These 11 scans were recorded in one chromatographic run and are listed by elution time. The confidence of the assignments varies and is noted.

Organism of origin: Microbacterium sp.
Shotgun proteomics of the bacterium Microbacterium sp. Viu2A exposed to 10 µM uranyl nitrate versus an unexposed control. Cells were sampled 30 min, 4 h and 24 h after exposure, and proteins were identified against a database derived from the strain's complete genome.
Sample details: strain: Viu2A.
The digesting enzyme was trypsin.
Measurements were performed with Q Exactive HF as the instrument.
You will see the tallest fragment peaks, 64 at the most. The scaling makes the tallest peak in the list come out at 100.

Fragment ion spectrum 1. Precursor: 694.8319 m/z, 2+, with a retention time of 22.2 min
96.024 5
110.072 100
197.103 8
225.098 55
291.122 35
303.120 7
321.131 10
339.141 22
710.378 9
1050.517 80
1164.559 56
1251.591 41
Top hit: HSNPNETTIYGR
Confidence in the match: 90%
Calculated monoisotopic mass: 1387.6480 Da | Mass error: +0.9 ppm
Explained peaks:
96.024 5 ?
110.072 100 imm. H
197.103 8 a2
225.098 55 b2
291.122 35 ?
303.120 7 ?
321.131 10 b3-H2O
339.141 22 b3
710.378 9 y6
1050.517 80 y9
1164.559 56 y10
1251.591 41 y11

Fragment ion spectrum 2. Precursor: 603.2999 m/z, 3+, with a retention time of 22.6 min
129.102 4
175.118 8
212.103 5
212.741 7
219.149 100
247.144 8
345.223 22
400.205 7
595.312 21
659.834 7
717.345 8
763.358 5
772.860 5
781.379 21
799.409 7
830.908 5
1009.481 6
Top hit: FVQDEPRHPNQDVAR
Confidence in the match: 99%
Calculated monoisotopic mass: 1806.8761 Da | Mass error: +1.0 ppm
Explained peaks:
129.102 4 ?
175.118 8 y1
212.103 5 PN internal
212.741 7 ?
219.149 100 a2
247.144 8 b2
345.223 22 y3
400.205 7 y7++
595.312 21 y10++
659.834 7 y11++
717.345 8 y12++
763.358 5 ?
772.860 5 b13-H2O++
781.379 21 y13++
799.409 7 y7
830.908 5 y14++
1009.481 6 b8

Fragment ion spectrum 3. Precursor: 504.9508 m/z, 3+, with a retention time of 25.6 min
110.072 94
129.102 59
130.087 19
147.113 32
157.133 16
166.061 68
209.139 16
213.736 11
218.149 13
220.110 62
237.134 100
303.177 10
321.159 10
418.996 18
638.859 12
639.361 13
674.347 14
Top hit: VHHLRPVPGSNTAK
Confidence in the match: 90%
Calculated monoisotopic mass: 1511.8321 Da | Mass error: -1.0 ppm
Explained peaks:
110.072 94 imm. H
129.102 59 y1-H2O
130.087 19 y1-NH3
147.113 32 y1
157.133 16 ?
166.061 68 ?
209.139 16 a2
213.736 11 ?
218.149 13 y2
220.110 62 ?
237.134 100 b2
303.177 10 ?
321.159 10 ?
418.996 18 ?
638.859 12 y12++
639.361 13 y12++ M+1
674.347 14 y7

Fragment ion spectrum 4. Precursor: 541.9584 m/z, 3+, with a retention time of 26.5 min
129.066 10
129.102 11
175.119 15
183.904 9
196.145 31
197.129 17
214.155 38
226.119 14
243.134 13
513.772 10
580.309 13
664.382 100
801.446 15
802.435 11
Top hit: EILQNPQHPYTKR
Confidence in the match: 75%
Next best: QILENPQHPYTKR (confidence 15%)
Explained peaks (top candidate):
129.066 10 ?
129.102 11 ?
175.119 15 y1
183.904 9 ?
196.145 31 ?
197.129 17 ?
214.155 38 ?
226.119 14 PQ internal
243.134 13 b2
513.772 10 y8++
580.309 13 b5-H2O
664.382 100 y5
801.446 15 y6
802.435 11 ?

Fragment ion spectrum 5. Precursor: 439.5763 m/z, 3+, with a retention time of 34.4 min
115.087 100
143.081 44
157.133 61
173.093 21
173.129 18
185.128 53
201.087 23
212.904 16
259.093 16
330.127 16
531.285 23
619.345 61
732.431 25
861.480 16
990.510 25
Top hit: AALAEELSTQRK
Confidence in the match: 99%
Calculated monoisotopic mass: 1315.7096 Da | Mass error: -1.9 ppm
Explained peaks:
115.087 100 a2
143.081 44 b2
157.133 61 AL-CO internal
173.093 21 AE-CO internal
173.129 18 ?
185.128 53 AL internal
201.087 23 AE internal
212.904 16 ?
259.093 16 EE internal
330.127 16 AEE internal
531.285 23 y9++
619.345 61 y5
732.431 25 y6
861.480 16 y7
990.510 25 y8

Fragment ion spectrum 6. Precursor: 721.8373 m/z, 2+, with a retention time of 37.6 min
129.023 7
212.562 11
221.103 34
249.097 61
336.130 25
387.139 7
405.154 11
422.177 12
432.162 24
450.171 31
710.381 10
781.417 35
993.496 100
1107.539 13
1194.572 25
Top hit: [-17.0265]-QHSNPDASTIYAR
Confidence in the match: 90%
Calculated monoisotopic mass: 1441.6586 Da | Mass error: +1.0 ppm
Explained peaks:
129.023 7 ?
212.562 11 ?
221.103 34 a2
249.097 61 b2
336.130 25 b3
387.139 7 ?
405.154 11 ?
422.177 12 a4
432.162 24 b4-H2O
450.171 31 b4
710.381 10 y6
781.417 35 y7
993.496 100 y9
1107.539 13 y10
1194.572 25 y11

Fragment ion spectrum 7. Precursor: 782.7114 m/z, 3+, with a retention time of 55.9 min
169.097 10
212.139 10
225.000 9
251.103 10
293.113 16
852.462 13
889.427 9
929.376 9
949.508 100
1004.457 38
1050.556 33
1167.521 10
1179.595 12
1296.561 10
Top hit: M[+15.9949]KELEELDYETPANSGFTKK
Confidence in the match: 90%
Calculated monoisotopic mass: 2345.1097 Da | Mass error: +1.1 ppm
Explained peaks:
169.097 10 PA internal
212.139 10 b2-CH4SO
225.000 9 ?
251.103 10 ?
293.113 16 YE internal
852.462 13 y8
889.427 9 b7
929.376 9 ?
949.508 100 y9
1004.457 38 b8
1050.556 33 y10
1167.521 10 b9
1179.595 12 y11
1296.561 10 b10

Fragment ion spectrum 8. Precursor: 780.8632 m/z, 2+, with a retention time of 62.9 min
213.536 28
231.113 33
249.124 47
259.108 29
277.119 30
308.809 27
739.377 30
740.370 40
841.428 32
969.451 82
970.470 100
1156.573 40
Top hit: EFESVETYAATSAR
Confidence in the match: 60%
Next best: something else (confidence 40%)
Explained peaks:
213.536 28 ?
231.113 33 ?
249.124 47 a2
259.108 29 b2-H2O
277.119 30 b2
308.809 27 ?
739.377 30 y7
740.370 40 ?
841.428 32 ?
969.451 82 y9
970.470 100 ?
1156.573 40 ?

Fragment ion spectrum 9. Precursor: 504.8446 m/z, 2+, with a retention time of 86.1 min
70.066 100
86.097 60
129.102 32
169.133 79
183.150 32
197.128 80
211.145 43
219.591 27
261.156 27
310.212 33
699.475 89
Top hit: LPVILLVNK
Confidence in the match: 90%
Calculated monoisotopic mass: 1007.6743 Da | Mass error: +0.3 ppm
Explained peaks:
70.066 100 imm. P
86.097 60 imm. L/I
129.102 32 y1-H2O
169.133 79 PV-CO internal
183.150 32 a2
197.128 80 PV internal
211.145 43 b2
219.591 27 ?
261.156 27 y2
310.212 33 b3
699.475 89 y6

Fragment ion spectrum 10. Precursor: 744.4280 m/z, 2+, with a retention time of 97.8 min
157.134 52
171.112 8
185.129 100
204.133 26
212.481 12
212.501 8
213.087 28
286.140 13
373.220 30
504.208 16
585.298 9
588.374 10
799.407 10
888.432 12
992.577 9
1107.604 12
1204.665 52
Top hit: ALVPDYQLSLAIGK
Confidence in the match: 90%
Calculated monoisotopic mass: 1486.8395 Da | Mass error: +1.3 ppm
Explained peaks:
157.134 52 a2
171.112 8 IG internal
185.129 100 b2
204.133 26 y2
212.481 12 ?
212.501 8 ?
213.087 28 PD internal
286.140 13 ?
373.220 30 ?
504.208 16 PDYQ internal
585.298 9 ?
588.374 10 y6
799.407 10 ?
888.432 12 ?
992.577 9 y9
1107.604 12 y10
1204.665 52 y11

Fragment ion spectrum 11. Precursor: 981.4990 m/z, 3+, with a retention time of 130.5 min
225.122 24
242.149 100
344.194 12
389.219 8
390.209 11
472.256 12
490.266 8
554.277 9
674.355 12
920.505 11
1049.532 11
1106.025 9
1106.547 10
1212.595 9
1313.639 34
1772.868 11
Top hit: IQFTIEPLDLDSEKTYEFVNAVTGGR
Confidence in the match: 90%
Calculated monoisotopic mass: 2941.4709 Da | Mass error: +1.4 ppm
Explained peaks:
225.122 24 b2-NH3
242.149 100 b2
344.194 12 ?
389.219 8 b3
390.209 11 y4
472.256 12 b4-H2O
490.266 8 b4
554.277 9 PLDLD internal
674.355 12 y7
920.505 11 y9
1049.532 11 y10
1106.025 9 ?
1106.547 10 ?
1212.595 9 y11
1313.639 34 y12
1772.868 11 y16